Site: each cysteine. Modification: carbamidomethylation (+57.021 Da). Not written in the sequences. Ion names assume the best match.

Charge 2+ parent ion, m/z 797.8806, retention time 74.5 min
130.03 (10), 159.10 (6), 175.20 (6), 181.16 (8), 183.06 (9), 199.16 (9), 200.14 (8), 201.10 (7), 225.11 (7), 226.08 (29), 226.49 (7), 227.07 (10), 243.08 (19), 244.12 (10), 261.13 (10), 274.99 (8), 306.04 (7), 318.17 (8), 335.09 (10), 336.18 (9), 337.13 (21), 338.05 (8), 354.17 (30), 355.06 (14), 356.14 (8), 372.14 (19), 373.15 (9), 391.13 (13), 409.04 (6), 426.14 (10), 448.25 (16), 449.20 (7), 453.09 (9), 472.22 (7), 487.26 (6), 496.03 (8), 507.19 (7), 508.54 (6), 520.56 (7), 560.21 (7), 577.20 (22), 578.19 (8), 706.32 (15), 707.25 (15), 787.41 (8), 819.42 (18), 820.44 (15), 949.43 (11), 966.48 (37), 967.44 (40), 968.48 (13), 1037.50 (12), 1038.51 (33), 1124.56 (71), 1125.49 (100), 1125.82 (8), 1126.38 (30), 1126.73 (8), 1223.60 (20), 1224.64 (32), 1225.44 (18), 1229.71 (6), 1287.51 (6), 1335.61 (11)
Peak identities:
175.20 y1
335.09 y2
448.25 y3
577.20 y4
706.32 y5
819.42 y6
966.48 y7
1037.50 y8
1124.56 y9
1223.60 y10
244.12 b2
372.14 b3
318.17 y2-17
560.21 y4-17
949.43 y7-17
226.08 b2-18
354.17 b3-18
453.09 b4-18
449.20 y3 isotope
578.19 y4 isotope
Candidates:
#1 ENQVSAFLEEICR | 0.99
Modifications: only the fixed ones
Elemental formula: C67H107N19O24S
Theoretical neutral mass: 1593.7457 Da
Matched intensity: 38%
Neutral mass: 1593.747 Da
Peptide ends: one end was not made by the enzyme

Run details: Digestion of the proteins employed trypsin. Fragmentation was carried out by HCD. Fragment m/z values are accurate only to about 0.5.